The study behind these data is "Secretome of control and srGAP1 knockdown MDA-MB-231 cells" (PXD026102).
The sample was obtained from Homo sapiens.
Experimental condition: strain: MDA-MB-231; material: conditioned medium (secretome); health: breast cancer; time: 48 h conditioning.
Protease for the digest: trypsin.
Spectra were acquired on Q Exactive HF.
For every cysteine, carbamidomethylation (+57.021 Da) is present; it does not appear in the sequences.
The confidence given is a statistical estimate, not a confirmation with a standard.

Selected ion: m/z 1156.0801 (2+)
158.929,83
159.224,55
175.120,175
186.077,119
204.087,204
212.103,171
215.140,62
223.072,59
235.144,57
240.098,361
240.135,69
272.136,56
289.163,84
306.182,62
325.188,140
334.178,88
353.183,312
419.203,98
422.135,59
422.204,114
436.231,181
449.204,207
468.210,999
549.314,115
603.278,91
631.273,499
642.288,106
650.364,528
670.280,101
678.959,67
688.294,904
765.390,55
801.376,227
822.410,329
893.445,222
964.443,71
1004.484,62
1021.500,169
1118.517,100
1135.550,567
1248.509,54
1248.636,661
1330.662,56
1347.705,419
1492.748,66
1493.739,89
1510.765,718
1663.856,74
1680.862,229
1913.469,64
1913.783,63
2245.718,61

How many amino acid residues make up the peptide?
Its length is 20 residues.

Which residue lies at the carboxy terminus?
R, arginine.

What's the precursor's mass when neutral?
2310.146 Da, from (m/z − 1.00728) × 2.

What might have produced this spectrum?
[-17.0265]-QQLDYGIYVINQAGDTIFNR
P(correct): 99%

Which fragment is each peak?
175.120 y1; 212.103 a2; 215.140 int. TI; 223.072 b2-NH3; 240.098 b2; 272.136 y2-NH3; 289.163 y2; 325.188 a3; 334.178 int. YGI; 353.183 b3; 419.203 y3-NH3; 436.231 y3; 449.204 int. LDYG; 468.210 b4; 549.314 y4; 603.278 a5; 631.273 b5; 650.364 y5; 670.280 b6-H2O; 688.294 b6; 765.390 y6; 801.376 b7; 822.410 y7; 893.445 y8; 964.443 b8; 1004.484 y9-NH3; 1021.500 y9; 1118.517 y10-NH3; 1135.550 y10; 1248.636 y11; 1347.705 y12; 1492.748 y13-H2O; 1493.739 y13-NH3; 1510.765 y13; 1663.856 y15-NH3; 1680.862 y15

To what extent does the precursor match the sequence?
That is an error of +7.6 ppm, since the calculated m/z is 1156.0713.